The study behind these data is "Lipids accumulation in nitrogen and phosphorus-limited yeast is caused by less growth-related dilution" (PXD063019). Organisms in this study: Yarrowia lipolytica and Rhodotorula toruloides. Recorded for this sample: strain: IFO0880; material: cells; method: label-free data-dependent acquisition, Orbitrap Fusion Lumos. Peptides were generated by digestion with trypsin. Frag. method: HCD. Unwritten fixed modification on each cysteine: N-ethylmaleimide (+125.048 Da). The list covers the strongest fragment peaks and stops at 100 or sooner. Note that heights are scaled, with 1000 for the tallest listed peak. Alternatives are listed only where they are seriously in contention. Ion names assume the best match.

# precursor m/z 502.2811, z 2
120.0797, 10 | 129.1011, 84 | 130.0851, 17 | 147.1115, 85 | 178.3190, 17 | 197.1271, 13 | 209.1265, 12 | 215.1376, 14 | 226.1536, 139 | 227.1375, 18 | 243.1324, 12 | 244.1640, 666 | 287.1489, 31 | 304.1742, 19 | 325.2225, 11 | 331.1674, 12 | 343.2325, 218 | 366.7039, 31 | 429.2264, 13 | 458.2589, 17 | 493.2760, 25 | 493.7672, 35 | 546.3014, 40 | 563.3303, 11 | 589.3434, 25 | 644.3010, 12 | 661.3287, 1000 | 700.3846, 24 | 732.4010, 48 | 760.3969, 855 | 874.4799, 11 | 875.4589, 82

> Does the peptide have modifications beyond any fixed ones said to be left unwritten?
No, there is none to report.

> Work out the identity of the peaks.
- 147.1115: y1
- 244.1640: y2
- 343.2325: y3
- 458.2589: y4
- 700.3846: y6
- 304.1742: b2
- 546.3014: b4
- 661.3287: b5
- 331.1674: b5^2
- 760.3969: b6
- 429.2264: b7^2
- 129.1011: y1-18
- 130.0851: y1-17
- 226.1536: y2-18
- 227.1375: y2-17
- 325.2225: y3-18
- 287.1489: b2-17
- 644.3010: b5-17
- 732.4010: a6
- 493.2760: p-18^2
- 493.7672: p-17^2
- 197.1271: internal-VP
- 215.1376: internal-LE-28
- 243.1324: internal-LE
- 120.0797: immonium F

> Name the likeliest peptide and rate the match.
FRLEDVPK
Match confidence: 99%

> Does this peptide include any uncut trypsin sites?
The count is 1, after R2.

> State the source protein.
Putative membrane protein (FGENESH: predicted gene_3.370, A0A0K3CAY7, Rhodotorula toruloides), residues 68 to 75.